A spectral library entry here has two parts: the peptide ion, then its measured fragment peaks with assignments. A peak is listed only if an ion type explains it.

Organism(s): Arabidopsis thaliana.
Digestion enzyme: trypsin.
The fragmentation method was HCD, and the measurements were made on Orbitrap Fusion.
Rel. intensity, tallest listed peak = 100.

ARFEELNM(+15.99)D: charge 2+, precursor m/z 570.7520
m_z:86.097 | height:25 | label:immonium L/I
m_z:87.056 | height:8 | label:immonium N
m_z:88.040 | height:5 | label:immonium D
m_z:102.055 | height:4 | label:immonium E
m_z:120.082 | height:8 | label:immonium F
m_z:211.122 | height:15 | label:b2-NH3
m_z:217.085 | height:24 | label:y2-CH4SO
m_z:228.146 | height:8 | label:b2
m_z:262.090 | height:14 | label:int. NM(+15.99)
m_z:263.073 | height:7 | label:y2-H2O
m_z:281.084 | height:42 | label:y2
m_z:331.129 | height:5 | label:y3-CH4SO
m_z:358.194 | height:5 | label:b3-NH3
m_z:378.101 | height:5 | label:y3-NH3
m_z:395.130 | height:12 | label:y3
m_z:495.236 | height:7 | label:b8-H2O^2+
m_z:504.259 | height:34 | label:b4
m_z:538.763 | height:29 | label:precursor-CH4SO^2+
m_z:605.313 | height:19 | label:a5
m_z:633.309 | height:96 | label:b5
m_z:718.401 | height:27 | label:a6
m_z:728.383 | height:8 | label:b6-H2O
m_z:746.395 | height:64 | label:b6
m_z:832.446 | height:11 | label:a7
m_z:842.427 | height:8 | label:b7-H2O
m_z:843.418 | height:8 | label:b7-NH3
m_z:860.439 | height:100 | label:b7
Conf.: 0.99

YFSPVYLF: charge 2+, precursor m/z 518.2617
m_z:86.096 | height:77 | label:immonium L/I
m_z:120.080 | height:100 | label:immonium F
m_z:136.075 | height:63 | label:immonium Y
m_z:166.086 | height:93 | label:y1
m_z:169.133 | height:20 | label:int. PV-CO
m_z:185.092 | height:7 | label:int. SP
m_z:197.129 | height:29 | label:int. PV
m_z:235.109 | height:4 | label:int. FS
m_z:249.160 | height:16 | label:int. YL-CO
m_z:266.151 | height:7 | label:int. SPV-H2O
m_z:277.154 | height:10 | label:int. YL
m_z:279.171 | height:19 | label:y2
m_z:283.145 | height:13 | label:a2
m_z:284.161 | height:18 | label:int. SPV
m_z:311.140 | height:10 | label:b2
m_z:360.193 | height:32 | label:int. PVY
m_z:380.161 | height:3 | label:b3-H2O
m_z:398.172 | height:13 | label:b3
m_z:431.230 | height:4 | label:int. FSPV
m_z:447.225 | height:12 | label:int. SPVY
m_z:473.278 | height:6 | label:int. PVYL
m_z:477.215 | height:2 | label:b4-H2O
m_z:566.299 | height:8 | label:a5
m_z:576.284 | height:6 | label:b5-H2O
m_z:594.294 | height:20 | label:b5
m_z:729.364 | height:5 | label:a6
m_z:739.347 | height:7 | label:b6-H2O
m_z:757.357 | height:8 | label:b6
Conf.: 0.95

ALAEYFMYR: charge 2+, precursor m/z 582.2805
m_z:86.096 | height:19 | label:immonium L/I
m_z:102.055 | height:1 | label:immonium E
m_z:120.080 | height:2 | label:immonium F
m_z:136.076 | height:7 | label:immonium Y
m_z:157.133 | height:74 | label:a2
m_z:158.092 | height:1 | label:y1-NH3
m_z:173.092 | height:8 | label:int. AE-CO
m_z:175.119 | height:9 | label:y1
m_z:185.128 | height:50 | label:b2
m_z:201.087 | height:13 | label:int. AE
m_z:256.165 | height:12 | label:b3
m_z:265.118 | height:1 | label:int. EY-CO
m_z:279.117 | height:1 | label:int. FM
m_z:283.144 | height:3 | label:int. YF-CO
m_z:293.114 | height:2 | label:int. EY
m_z:311.139 | height:4 | label:int. YF
m_z:314.170 | height:2 | label:int. LAE
m_z:321.156 | height:6 | label:y2-NH3
m_z:338.182 | height:8 | label:y2
m_z:357.213 | height:2 | label:a4
m_z:364.151 | height:6 | label:int. AEY
m_z:385.207 | height:3 | label:b4
m_z:390.181 | height:2 | label:y5^2+
m_z:422.171 | height:2 | label:int. EYF-H2O
m_z:440.180 | height:2 | label:int. EYF
m_z:442.180 | height:2 | label:int. YFM
m_z:452.196 | height:5 | label:y3-NH3
m_z:469.222 | height:14 | label:y3
m_z:511.217 | height:2 | label:int. AEYF
m_z:599.263 | height:2 | label:y4-NH3
m_z:616.290 | height:33 | label:y4
m_z:762.327 | height:2 | label:y5-NH3
m_z:779.352 | height:67 | label:y5
m_z:890.384 | height:5 | label:y6-H2O
m_z:908.394 | height:42 | label:y6
m_z:961.418 | height:3 | label:y7-H2O
m_z:962.407 | height:1 | label:y7-NH3
m_z:979.430 | height:100 | label:y7
m_z:1092.513 | height:2 | label:y8
Conf.: 0.99

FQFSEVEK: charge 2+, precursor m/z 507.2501
m_z:84.044 | height:2 | label:immonium E-H2O
m_z:84.081 | height:3 | label:immonium K-NH3
m_z:102.055 | height:2 | label:immonium E
m_z:120.081 | height:100 | label:immonium F
m_z:129.102 | height:4 | label:y1-H2O
m_z:130.086 | height:4 | label:y1-NH3
m_z:147.113 | height:6 | label:y1
m_z:207.113 | height:22 | label:int. FS-CO
m_z:217.081 | height:3 | label:int. SE
m_z:229.118 | height:3 | label:int. EV
m_z:235.108 | height:6 | label:int. FS
m_z:248.139 | height:2 | label:a2
m_z:258.145 | height:8 | label:y2-H2O
m_z:259.108 | height:12 | label:b2-NH3
m_z:276.134 | height:15 | label:b2
m_z:316.151 | height:3 | label:int. SEV
m_z:346.140 | height:8 | label:int. FSE-H2O
m_z:364.151 | height:7 | label:int. FSE
m_z:375.225 | height:8 | label:y3
m_z:423.202 | height:2 | label:b3
m_z:424.712 | height:9 | label:y7-H2O^2+
m_z:445.195 | height:2 | label:int. SEVE
m_z:463.215 | height:3 | label:int. FSEV
m_z:486.260 | height:2 | label:y4-H2O
m_z:504.268 | height:3 | label:y4
m_z:591.298 | height:13 | label:y5
m_z:720.350 | height:2 | label:y6-H2O
m_z:738.366 | height:52 | label:y6
m_z:849.397 | height:12 | label:y7-NH3
m_z:866.423 | height:4 | label:y7
Conf.: 0.99

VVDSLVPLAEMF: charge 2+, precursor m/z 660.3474
m_z:102.054 | height:14 | label:immonium E
m_z:104.052 | height:53 | label:immonium M
m_z:120.080 | height:47 | label:immonium F
m_z:166.086 | height:53 | label:y1
m_z:171.149 | height:43 | label:a2
m_z:199.144 | height:35 | label:b2
m_z:282.181 | height:56 | label:int. PLA
m_z:297.127 | height:54 | label:y2
m_z:298.138 | height:26 | label:int. DSL-H2O
m_z:314.170 | height:18 | label:b3
m_z:316.150 | height:28 | label:int. DSL
m_z:332.128 | height:18 | label:int. AEM
m_z:401.206 | height:20 | label:b4
m_z:411.224 | height:100 | label:int. PLAE
m_z:415.221 | height:55 | label:int. VDSL
m_z:486.295 | height:23 | label:a5
m_z:496.277 | height:36 | label:b5-H2O
m_z:514.285 | height:62 | label:b5
m_z:542.267 | height:24 | label:int. PLAEM
m_z:613.350 | height:19 | label:b6
m_z:707.345 | height:42 | label:y6
Conf.: 0.99

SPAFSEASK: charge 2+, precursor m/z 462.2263
m_z:84.080 | height:15 | label:immonium K-NH3
m_z:129.102 | height:21 | label:y1-H2O
m_z:141.102 | height:22 | label:int. PA-CO
m_z:147.112 | height:18 | label:y1
m_z:157.097 | height:96 | label:a2
m_z:169.097 | height:27 | label:int. PA
m_z:185.092 | height:56 | label:b2
m_z:234.143 | height:27 | label:y2
m_z:256.129 | height:26 | label:b3
m_z:305.181 | height:27 | label:y3
m_z:418.711 | height:76 | label:y8^2+
m_z:521.258 | height:39 | label:y5
m_z:668.323 | height:85 | label:y6
m_z:739.362 | height:100 | label:y7
m_z:836.416 | height:17 | label:y8
Conf.: 0.99